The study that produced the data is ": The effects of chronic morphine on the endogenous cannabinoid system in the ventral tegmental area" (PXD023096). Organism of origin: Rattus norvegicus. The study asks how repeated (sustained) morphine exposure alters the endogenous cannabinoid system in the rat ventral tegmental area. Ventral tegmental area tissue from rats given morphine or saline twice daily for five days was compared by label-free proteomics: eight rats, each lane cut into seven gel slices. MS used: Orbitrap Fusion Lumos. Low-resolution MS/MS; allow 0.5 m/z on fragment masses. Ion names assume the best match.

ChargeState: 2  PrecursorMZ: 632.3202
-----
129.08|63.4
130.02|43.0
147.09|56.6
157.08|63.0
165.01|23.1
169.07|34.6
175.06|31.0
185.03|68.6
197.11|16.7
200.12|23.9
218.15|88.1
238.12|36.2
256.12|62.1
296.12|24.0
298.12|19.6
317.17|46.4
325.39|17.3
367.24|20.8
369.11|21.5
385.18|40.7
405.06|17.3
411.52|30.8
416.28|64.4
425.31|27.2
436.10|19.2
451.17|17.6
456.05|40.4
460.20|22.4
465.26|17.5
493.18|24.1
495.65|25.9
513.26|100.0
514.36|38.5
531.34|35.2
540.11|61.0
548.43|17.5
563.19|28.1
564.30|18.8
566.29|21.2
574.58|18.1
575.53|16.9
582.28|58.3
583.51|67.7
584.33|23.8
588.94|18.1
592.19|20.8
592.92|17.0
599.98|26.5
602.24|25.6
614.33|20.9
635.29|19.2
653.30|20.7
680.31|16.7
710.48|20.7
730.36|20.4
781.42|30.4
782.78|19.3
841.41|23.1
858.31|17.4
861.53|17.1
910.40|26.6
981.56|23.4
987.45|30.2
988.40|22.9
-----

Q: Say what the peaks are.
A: 147.09 is y1; 218.15 is y2; 317.17 is y3; 416.28 is y4; 513.26 is y5; 680.31 is y6; 588.94 is y11 2+; 185.03 is b2; 256.12 is b3; 385.18 is b4; 129.08 is y1-H2O; 200.12 is y2-H2O; 582.28 is y6-H3PO4; 710.48 is y7-H3PO4; 781.42 is y8-H3PO4; 981.56 is y10-H3PO4; 238.12 is b3-H2O; 566.29 is b6-H2O; 653.30 is b7-H3PO4; 157.08 is a2; 456.05 is b5 or y9-H3PO4 2+; 583.51 is precursor-H3PO4 2+; 514.36 is y5 iso1

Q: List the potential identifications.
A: SPAEAKS[+79.9663]PVVAK, 99%

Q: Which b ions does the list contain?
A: b2, b3 and b4.

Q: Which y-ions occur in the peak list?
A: y1, y2, y3, y4, y5, y6 and y11.

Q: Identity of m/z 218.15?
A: The peak at m/z 218.15 is y2: the last 2 residues (AK), charge 1+.

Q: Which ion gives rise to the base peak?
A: The ion y5 gives the peak at m/z 513.26; it corresponds to the last 5 residues (PVVAK), charge 1+.